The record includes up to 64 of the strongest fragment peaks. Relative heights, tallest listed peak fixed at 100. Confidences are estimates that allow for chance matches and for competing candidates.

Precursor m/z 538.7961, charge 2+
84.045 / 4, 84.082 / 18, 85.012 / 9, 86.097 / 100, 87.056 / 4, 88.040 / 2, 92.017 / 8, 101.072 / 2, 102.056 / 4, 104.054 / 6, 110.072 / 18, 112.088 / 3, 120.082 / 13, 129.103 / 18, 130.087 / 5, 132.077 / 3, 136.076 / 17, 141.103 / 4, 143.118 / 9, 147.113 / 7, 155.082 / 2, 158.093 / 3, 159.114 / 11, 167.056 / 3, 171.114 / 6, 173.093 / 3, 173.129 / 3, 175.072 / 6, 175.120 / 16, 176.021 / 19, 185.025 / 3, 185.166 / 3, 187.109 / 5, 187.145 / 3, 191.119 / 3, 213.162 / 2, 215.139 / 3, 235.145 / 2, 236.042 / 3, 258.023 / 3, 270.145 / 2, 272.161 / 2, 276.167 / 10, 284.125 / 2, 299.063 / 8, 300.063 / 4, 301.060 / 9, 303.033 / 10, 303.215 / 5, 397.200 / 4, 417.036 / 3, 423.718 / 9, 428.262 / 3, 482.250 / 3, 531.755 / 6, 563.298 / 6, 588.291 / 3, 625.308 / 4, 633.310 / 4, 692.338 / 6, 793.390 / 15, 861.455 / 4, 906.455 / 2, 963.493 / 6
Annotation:
- y1, 175.120
- y2, 303.215
- y4, 563.298
- y5, 692.338
- y6, 793.390
- y6++, 397.200
- y8, 963.493
- y8++, 482.250
- b2, 171.114
- y1-NH3, 158.093
- a2, 143.118
- internal GIT, 272.161
- imm E-H2O, 84.045
- imm K-NH3, 84.082
- imm L/I, 86.097
- imm E, 102.056
- imm M, 104.054
- imm R-NH3, 112.088
Peptide call: IGITEMEKR
Certainty: 99%
Calculated mass: 1075.5696 Da | Explained intensity: 44% | Backbone bonds with an ion: 7 of 8 | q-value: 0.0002 | Species: Kuenenia stuttgartiensis | Measured neutral mass: 1075.578 Da

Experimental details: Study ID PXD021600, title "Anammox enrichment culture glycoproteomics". The study covers Candidatus Kuenenia stuttgartensis and Candidatus Brocadia sapporoensis. Conditions of this sample: material: enrichment culture biomass. enzyme=trypsin. Data were collected with HCD fragmentation on Q Exactive.